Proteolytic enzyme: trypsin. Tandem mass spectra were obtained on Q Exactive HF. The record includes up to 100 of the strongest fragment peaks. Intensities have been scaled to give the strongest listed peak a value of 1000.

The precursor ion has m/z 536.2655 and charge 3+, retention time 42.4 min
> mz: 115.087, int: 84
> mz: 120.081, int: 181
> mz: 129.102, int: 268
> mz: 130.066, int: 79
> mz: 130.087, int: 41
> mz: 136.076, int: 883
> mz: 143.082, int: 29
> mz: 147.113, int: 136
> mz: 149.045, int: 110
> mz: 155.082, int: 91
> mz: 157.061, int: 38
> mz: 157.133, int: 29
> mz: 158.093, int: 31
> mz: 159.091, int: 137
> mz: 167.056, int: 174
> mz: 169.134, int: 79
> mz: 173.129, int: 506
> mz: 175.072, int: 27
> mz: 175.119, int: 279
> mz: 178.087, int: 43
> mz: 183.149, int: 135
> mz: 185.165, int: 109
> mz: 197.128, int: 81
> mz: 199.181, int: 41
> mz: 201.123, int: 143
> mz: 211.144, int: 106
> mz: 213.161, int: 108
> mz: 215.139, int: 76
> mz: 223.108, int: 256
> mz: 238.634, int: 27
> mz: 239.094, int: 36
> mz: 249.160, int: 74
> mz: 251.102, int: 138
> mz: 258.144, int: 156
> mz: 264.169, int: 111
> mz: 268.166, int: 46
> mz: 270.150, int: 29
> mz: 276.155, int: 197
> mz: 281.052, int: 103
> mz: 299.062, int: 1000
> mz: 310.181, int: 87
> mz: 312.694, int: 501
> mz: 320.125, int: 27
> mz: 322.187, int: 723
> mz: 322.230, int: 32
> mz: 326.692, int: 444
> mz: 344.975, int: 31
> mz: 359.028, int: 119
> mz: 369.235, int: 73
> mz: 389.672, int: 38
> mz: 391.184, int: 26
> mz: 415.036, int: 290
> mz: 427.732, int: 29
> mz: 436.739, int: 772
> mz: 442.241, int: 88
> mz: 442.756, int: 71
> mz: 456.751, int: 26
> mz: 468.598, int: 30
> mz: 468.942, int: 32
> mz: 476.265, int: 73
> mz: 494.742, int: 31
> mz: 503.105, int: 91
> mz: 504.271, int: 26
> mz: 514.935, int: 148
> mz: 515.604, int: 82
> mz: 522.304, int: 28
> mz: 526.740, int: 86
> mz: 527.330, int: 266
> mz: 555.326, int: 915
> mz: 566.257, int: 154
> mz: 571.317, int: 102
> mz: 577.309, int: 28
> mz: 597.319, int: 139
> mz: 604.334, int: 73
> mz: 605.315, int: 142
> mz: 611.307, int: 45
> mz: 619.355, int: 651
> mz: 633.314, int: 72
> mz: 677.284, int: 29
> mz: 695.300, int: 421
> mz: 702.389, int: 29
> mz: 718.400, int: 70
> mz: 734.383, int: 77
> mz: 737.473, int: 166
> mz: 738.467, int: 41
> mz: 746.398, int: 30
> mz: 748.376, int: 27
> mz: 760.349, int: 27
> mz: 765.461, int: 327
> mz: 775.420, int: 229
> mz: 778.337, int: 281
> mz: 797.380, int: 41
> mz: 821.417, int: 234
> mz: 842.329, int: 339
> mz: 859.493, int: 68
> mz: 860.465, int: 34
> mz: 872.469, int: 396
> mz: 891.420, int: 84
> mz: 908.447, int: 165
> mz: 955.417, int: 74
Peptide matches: {"LRDGLPLM(+15.99)EEDFR": "leaning", "LRDGIPLM(+15.99)EEDFR": "doubtful"}
The I/L forms fit the peaks equally well.
Precursor neutral mass: 1605.775 Da
Peak annotations (first sequence): 120.08 Imm-F, 158.09 y1-NH3, 175.12 y1, 268.17 int. GLP, 322.19 y2, 326.69 b6++, 442.24 b4, 456.75 b8++, 494.74 y8-CH4SO++, 514.94 parent-CH4SO+++, 526.74 y8++, 527.33 a5, 555.33 b5, 566.26 y4, 677.28 y5-H2O, 695.30 y5, 765.46 b7, 778.34 y6-CH4SO, 842.33 y6, 891.42 y7-CH4SO, 955.42 y7